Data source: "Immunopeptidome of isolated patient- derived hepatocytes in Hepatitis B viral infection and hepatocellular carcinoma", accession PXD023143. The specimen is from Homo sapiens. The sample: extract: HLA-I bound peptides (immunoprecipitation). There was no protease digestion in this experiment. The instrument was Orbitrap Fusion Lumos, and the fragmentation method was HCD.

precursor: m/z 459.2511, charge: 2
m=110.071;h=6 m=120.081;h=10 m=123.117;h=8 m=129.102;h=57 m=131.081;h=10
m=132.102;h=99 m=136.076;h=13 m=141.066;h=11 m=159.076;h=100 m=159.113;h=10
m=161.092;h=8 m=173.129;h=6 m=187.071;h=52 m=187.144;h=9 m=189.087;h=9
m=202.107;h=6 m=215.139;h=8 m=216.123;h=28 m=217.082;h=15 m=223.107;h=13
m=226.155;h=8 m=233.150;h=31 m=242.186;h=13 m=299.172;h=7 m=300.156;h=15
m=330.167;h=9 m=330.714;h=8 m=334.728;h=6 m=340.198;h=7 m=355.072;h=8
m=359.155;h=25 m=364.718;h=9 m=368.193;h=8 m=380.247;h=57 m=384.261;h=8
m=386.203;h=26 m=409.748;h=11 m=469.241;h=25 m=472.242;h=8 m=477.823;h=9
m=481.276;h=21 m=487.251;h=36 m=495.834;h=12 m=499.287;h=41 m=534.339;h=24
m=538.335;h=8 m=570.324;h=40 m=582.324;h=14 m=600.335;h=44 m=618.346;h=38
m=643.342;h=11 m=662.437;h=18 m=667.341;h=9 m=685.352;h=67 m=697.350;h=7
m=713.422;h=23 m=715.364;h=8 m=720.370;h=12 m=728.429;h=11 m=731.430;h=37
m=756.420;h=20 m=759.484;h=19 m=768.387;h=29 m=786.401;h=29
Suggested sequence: DALKAADTI
Reliability: 0.99
Other contenders: n/a
Calculated mass: 916.4866 Da; Mass error: +1.2 ppm; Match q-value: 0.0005; Protein match: Carbamoyl-phosphate synthase [ammonia], mitochondrial (CPS1, P31327)
Peak identities:
m=110.071;h=6(unknown) m=120.081;h=10(unknown) m=123.117;h=8(unknown) m=129.102;h=57(unknown) m=131.081;h=10(unknown)
m=132.102;h=99(y1) m=136.076;h=13(unknown) m=141.066;h=11(unknown) m=159.076;h=100(a2) m=159.113;h=10(unknown)
m=161.092;h=8(unknown) m=173.129;h=6(unknown) m=187.071;h=52(b2) m=187.144;h=9(unknown) m=189.087;h=9(int(DT-CO))
m=202.107;h=6(unknown) m=215.139;h=8(y2-H2O) m=216.123;h=28(unknown) m=217.082;h=15(int(DT)) m=223.107;h=13(unknown)
m=226.155;h=8(unknown) m=233.150;h=31(y2) m=242.186;h=13(int(LK)) m=299.172;h=7(unknown) m=300.156;h=15(b3)
m=330.167;h=9(y3-H2O) m=330.714;h=8(unknown) m=334.728;h=6(unknown) m=340.198;h=7(unknown) m=355.072;h=8(unknown)
m=359.155;h=25(int(AADT)) m=364.718;h=9(unknown) m=368.193;h=8(unknown) m=380.247;h=57(unknown) m=384.261;h=8(int(ALKA))
m=386.203;h=26(int(KAAD)) m=409.748;h=11(unknown) m=469.241;h=25(unknown) m=472.242;h=8(y5-H2O) m=477.823;h=9(unknown)
m=481.276;h=21(b5-H2O) m=487.251;h=36(unknown) m=495.834;h=12(unknown) m=499.287;h=41(b5) m=534.339;h=24(unknown)
m=538.335;h=8(unknown) m=570.324;h=40(b6) m=582.324;h=14(unknown) m=600.335;h=44(y6-H2O) m=618.346;h=38(y6)
m=643.342;h=11(unknown) m=662.437;h=18(unknown) m=667.341;h=9(b7-H2O) m=685.352;h=67(b7) m=697.350;h=7(unknown)
m=713.422;h=23(y7-H2O) m=715.364;h=8(unknown) m=720.370;h=12(unknown) m=728.429;h=11(unknown) m=731.430;h=37(y7)
m=756.420;h=20(unknown) m=759.484;h=19(unknown) m=768.387;h=29(b8-H2O) m=786.401;h=29(b8)